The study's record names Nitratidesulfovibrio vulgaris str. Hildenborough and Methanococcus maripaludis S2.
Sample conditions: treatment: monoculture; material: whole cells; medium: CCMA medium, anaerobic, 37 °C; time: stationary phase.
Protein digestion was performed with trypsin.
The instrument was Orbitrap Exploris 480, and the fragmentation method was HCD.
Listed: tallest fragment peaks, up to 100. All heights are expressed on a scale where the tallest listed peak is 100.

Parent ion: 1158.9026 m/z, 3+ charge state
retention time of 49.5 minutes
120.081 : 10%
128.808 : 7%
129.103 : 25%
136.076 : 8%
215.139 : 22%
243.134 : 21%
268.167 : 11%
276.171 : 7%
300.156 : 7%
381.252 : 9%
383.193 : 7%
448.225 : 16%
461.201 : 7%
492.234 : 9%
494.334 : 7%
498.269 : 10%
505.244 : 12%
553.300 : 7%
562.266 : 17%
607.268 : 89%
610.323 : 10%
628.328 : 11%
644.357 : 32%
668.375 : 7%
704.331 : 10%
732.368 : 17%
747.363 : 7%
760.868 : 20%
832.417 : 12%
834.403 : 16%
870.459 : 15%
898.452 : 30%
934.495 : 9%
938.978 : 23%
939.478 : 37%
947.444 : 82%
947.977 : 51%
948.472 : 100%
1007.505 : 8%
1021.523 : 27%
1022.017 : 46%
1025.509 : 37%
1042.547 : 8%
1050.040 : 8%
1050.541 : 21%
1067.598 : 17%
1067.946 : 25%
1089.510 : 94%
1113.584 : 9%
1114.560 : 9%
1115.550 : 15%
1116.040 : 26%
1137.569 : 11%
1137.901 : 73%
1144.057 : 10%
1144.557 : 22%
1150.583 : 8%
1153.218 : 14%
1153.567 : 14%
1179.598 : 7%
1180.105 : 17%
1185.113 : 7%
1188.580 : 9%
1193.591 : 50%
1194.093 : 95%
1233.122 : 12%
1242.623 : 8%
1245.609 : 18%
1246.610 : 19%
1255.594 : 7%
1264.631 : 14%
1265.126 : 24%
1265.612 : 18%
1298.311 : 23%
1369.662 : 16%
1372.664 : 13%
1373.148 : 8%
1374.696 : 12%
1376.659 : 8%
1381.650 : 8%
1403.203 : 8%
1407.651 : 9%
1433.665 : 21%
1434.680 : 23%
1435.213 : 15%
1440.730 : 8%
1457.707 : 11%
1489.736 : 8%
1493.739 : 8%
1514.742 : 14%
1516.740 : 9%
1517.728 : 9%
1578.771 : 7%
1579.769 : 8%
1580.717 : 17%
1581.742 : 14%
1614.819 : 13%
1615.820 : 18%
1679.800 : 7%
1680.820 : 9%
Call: MFGRDPKDPFSEIFKVFGMGVPMEGLGGPM(ox)GK
Chance of being right: 99%
Could also be: nothing close
Molecular formula: C157H240N38O43S4
Backbone bonds with an ion: 19 of 31
Taxon: Methanococcus maripaludis
Measured neutral mass: 3473.686 Da
Residues the ladder does not order: M1-R4, P9-E12, P22-E24, G25-L26, P29-K32
Ion assignments: imm F 120.081, y1-H2O+ 129.103, int. EI-CO 215.139, int. EI 243.134, int. FK 276.171, int. EGL 300.156, y4+ 448.225, b4+ 492.234, y6-CH4SO+ 498.269, y5+ 505.244, y6+ 562.266, b5+ 607.268, y8-CH4SO+ 668.375, b6+ 704.331, y8+ 732.368, b13++ 760.868, b7+ 832.417, b14++ 834.403, b15++ 898.452, b16-H2O++ 938.978, b16-NH3++ 939.478, b8+ 947.444, b16++ 947.977, b16++ 13C 948.472, b17++ 1021.523, b17++ 13C 1022.017, y20-H2O++ 1025.509, b18++ 1050.040, y11+ 1089.510, b19++ 1115.550, prec-CH4SO+++ 1137.569, b20++ 1144.057, b20++ 13C 1144.557, prec-NH3+++ 1153.218, y12+ 1188.580, b21++ 1193.591, b21++ 13C 1194.093, b22-H2O++ 1233.122, y13+ 1245.609, y13+ 13C 1246.610, y24++ 1264.631, y24++ 13C 1265.126, y15-CH4SO+ 1369.662, y14+ 1376.659, b12+ 1407.651, y15+ 1433.665, y15+ 13C 1434.680, y16-CH4SO+ 1516.740, y16+ 1580.717, y17+ 1679.800